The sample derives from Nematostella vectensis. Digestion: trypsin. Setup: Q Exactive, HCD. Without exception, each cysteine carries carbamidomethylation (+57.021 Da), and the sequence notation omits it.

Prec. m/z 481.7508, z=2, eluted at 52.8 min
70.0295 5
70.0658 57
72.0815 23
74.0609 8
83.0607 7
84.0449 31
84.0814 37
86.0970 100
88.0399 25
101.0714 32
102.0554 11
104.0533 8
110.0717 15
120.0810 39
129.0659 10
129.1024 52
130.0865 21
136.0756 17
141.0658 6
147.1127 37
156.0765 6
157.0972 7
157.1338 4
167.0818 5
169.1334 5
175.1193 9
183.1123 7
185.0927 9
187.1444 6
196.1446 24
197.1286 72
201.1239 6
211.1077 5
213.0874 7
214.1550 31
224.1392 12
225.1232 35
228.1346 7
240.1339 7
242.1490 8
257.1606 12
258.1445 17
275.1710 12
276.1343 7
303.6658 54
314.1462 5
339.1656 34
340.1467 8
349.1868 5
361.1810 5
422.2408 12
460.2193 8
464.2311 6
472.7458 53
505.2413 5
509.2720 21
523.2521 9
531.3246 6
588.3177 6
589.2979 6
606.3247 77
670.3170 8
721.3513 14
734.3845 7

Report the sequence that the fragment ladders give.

Precursor m/z 481.7508 at 2+ works out to 961.487 Da neutral mass.

The y ladder begins at 19.018 (water plus a proton) and is read from the C-terminus:
y1 147.1127: +128.0949 = K
y2 275.1710: +128.0583 = Q
y3 422.2408: +147.0698 = F
y4 509.2720: +87.0312 = S
y5 606.3247: +97.0527 = P
y6 721.3513: +115.0266 = D
Going from the last y ion to the whole peptide (MH+): 241.14 = maybe L/I + Q; order not shown

Reading, N- to C-terminus: <gap 241.14>DPSFQK (unresolved stretches are given as masses).

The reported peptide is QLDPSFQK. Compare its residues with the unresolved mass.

241.14 = QL (calculated 241.143)
Whole peptide: calculated 961.487 Da, measured 961.487.

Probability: 99%
Identified fragments: {"147.11": "y1", "275.17": "y2", "422.24": "y3", "509.27": "y4", "606.32": "y5", "303.67": "y5^2", "721.35": "y6", "361.18": "y6^2", "242.15": "b2", "129.10": "y1-18", "130.09": "y1-17", "257.16": "y2-18", "258.14": "y2-17", "588.32": "y5-18", "589.30": "y5-17", "224.14": "b2-18", "225.12": "b2-17", "339.17": "b3-18", "340.15": "b3-17", "523.25": "b5-18", "670.32": "b6-18", "101.07": "a1", "214.16": "a2", "472.75": "parent-18^2", "157.10": "int. PS-28", "167.08": "int. PS-18", "185.09": "int. PS", "213.09": "int. DP", "276.13": "int. FQ", "460.22": "int. PSFQ", "70.07": "immonium P", "84.04": "immonium Q-17", "84.08": "immonium K-17", "86.10": "immonium L/I", "88.04": "immonium D", "120.08": "immonium F"}